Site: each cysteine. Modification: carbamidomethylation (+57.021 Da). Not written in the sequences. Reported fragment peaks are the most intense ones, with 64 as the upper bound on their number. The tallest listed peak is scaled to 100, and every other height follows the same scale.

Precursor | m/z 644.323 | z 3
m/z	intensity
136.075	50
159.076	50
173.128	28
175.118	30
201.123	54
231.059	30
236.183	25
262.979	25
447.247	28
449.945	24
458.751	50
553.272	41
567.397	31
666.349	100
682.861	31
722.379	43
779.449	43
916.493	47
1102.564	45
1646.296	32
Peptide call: ASDDVVELGEHLITNYR, 99%
PTMs: none
Monoisotopic mass: 1929.9432 Da
Share of listed intensity explained: 66%
From protein: ER membrane protein complex subunit 2 (TRIADDRAFT_28044, B3S1Y5)
Location: 25-41
Order taken from the database: A1-S2, D3-V5, V6-L8, G9-E10, T14-Y16
Peak labels: 666.349 = y5 | 159.076 = b2 | 136.075 = Imm-Y | 458.751 = y7++ | 916.493 = y7 | 1102.564 = y9 | 722.379 = y12++ | 779.449 = y6 | 553.272 = y4 | 231.059 = DD internal | 175.118 = y1

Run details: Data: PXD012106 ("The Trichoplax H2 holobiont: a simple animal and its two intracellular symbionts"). Source organism: Trichoplax sp. H2. Recorded for this sample: material: whole animals. Digestion: trypsin. The instrument was Q Exactive, and the fragmentation method was HCD.